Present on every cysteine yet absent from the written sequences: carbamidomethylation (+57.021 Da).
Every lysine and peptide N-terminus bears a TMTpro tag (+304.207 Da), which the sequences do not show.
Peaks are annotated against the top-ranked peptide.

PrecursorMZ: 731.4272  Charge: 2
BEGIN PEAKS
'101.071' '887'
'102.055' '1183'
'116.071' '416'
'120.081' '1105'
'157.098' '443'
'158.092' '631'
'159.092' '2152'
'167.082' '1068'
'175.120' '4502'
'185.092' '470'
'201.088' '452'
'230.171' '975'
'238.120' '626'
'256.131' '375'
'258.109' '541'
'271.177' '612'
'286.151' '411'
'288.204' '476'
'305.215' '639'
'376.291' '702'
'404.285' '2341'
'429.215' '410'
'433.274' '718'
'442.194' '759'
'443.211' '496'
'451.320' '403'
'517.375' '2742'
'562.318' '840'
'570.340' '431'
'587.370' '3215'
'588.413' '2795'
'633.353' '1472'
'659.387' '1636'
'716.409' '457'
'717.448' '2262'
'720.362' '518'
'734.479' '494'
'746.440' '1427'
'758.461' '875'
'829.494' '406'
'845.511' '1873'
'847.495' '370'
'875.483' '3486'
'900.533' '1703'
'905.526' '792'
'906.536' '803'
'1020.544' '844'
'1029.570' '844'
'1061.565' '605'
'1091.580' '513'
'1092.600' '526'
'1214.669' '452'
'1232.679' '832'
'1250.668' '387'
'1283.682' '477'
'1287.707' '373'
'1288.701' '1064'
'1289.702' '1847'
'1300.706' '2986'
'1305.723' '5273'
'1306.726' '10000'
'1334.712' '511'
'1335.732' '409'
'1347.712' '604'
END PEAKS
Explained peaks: 175.120 -> y_1, 288.204 -> y_2, 587.370 -> y_4, 716.409 -> y_5, 829.494 -> y_6, 900.533 -> y_7, 1029.570 -> y_8, 433.274 -> b_1, 562.318 -> b_2, 633.353 -> b_3, 746.440 -> b_4, 875.483 -> b_5, 1061.565 -> b_6, 158.092 -> y_1-NH3, 271.177 -> y_2-NH3, 570.340 -> y_4-NH3, 429.215 -> int(LEW), 101.071 -> Q immonium, 102.055 -> E immonium, 159.092 -> W immonium, 305.215 -> whole tag
Proposed peptides:
1. QEALEWLIR	99%
Mass error: +5.9 ppm; Intensity explained: 33%; Backbone bonds with an ion: 8 of 8; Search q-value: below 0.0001; Protein: Xaa-Pro aminopeptidase 1 (Xpnpep1, Q6P1B1); Residues: 606-614; Taxon: Mus musculus; Residues whose order the peaks leave open: none

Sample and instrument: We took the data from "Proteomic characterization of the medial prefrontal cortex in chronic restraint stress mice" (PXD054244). Biological source: Mus musculus. The sample: material: medial prefrontal cortex. Proteins were subjected to digestion with trypsin. The instrument used was Orbitrap Fusion Lumos.